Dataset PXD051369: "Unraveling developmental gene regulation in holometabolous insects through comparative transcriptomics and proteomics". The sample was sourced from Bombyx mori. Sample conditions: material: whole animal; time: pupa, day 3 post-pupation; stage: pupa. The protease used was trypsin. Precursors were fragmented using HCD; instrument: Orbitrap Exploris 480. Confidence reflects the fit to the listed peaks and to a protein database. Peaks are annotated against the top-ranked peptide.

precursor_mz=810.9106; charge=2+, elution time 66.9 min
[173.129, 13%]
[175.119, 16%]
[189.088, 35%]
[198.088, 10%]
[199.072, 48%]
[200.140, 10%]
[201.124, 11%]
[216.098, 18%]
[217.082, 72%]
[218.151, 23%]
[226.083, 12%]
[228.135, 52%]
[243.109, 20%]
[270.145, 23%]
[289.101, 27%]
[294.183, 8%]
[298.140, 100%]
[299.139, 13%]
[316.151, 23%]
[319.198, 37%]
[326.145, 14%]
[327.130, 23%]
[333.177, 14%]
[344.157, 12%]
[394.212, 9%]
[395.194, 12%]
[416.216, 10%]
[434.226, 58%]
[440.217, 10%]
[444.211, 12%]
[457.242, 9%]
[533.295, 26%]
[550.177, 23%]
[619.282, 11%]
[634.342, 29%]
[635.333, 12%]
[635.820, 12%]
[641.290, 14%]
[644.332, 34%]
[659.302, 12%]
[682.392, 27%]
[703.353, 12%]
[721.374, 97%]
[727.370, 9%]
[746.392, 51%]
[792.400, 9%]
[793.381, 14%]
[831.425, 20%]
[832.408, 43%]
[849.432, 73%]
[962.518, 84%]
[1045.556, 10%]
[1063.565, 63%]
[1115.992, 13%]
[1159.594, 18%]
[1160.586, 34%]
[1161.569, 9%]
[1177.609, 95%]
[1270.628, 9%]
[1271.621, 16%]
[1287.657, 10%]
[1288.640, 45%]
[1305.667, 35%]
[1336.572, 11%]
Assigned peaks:
- a2, 189.09
- NT-H2O internal, 198.09
- b2-H2O, 199.07
- y2-H2O, 200.14
- y2-NH3, 201.12
- NT internal, 216.10
- b2, 217.08
- y2, 218.15
- VQ internal, 228.14
- QN internal, 243.11
- b3-H2O, 298.14
- b3, 316.15
- y3, 319.20
- QNT-H2O internal, 326.15
- QNT internal, 344.16
- y4-H2O, 416.22
- y4, 434.23
- b4, 444.21
- QNTL internal, 457.24
- y5, 533.30
- y6, 634.34
- b6-H2O, 641.29
- y12-H2O++, 644.33
- b6, 659.30
- y7, 721.37
- y8-H2O, 831.43
- y8-NH3, 832.41
- y8, 849.43
- y9, 962.52
- y10-H2O, 1045.56
- y10, 1063.57
- y11-H2O, 1159.59
- y11-NH3, 1160.59
- y11, 1177.61
- y12-H2O, 1287.66
- y12-NH3, 1288.64
- y12, 1305.67
Shortlist:
#1 DTVQNTLQSTVDTAK | 0.99
Mods: none | Formula: C66H113N19O28 | Monoisotopic mass: 1619.8002 Da | Precursor error: +3.9 ppm | Matched intensity: 76% | Bond coverage: 12 of 14 | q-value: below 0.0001